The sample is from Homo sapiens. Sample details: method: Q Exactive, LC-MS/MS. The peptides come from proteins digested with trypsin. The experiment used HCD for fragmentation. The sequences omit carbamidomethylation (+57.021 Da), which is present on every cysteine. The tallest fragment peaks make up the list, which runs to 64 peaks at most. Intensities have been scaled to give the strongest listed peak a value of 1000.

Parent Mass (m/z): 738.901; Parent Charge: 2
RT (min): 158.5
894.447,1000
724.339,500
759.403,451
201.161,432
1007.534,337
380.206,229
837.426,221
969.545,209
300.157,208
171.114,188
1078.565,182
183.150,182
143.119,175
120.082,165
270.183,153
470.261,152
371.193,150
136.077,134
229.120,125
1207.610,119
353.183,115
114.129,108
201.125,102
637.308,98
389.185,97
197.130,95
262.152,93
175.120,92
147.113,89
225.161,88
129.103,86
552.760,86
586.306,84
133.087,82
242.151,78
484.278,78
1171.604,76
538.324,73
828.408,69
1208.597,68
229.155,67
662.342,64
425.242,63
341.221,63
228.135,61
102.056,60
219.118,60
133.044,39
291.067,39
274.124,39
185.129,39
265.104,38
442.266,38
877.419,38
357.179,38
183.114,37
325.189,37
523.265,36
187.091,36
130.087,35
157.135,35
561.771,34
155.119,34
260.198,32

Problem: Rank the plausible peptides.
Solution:
1. GLVQ[Deamidated]ALGLSNFNSR | 99%

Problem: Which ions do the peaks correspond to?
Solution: Imm-F = 120.082, a2 = 143.119, int. AL-CO = 157.135, b2 = 171.114, y1 = 175.120, int. LS-H2O = 183.114, int. AL = 185.129, int. LS = 201.125, int. VQ[Deamidated] = 229.120, int. ALG = 242.151, y2 = 262.152, b3 = 270.183, int. VQ[Deamidated]A = 300.157, int. Q[Deamidated]ALG = 371.193, a5 = 442.266, b5 = 470.261, y4 = 523.265, y5 = 637.308, y6 = 724.339, y7 = 837.426, y8-NH3 = 877.419, y8 = 894.447, y9 = 1007.534, y10 = 1078.565, y11 = 1207.610

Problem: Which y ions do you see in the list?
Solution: y1, y2, y4, y5, y6, y7, y8, y9, y10 and y11.

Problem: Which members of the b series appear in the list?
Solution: b2, b3 and b5.

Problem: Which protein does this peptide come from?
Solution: Aldo-keto reductase family 1 member A1 (AKR1A1, P14550), residues 154 to 167.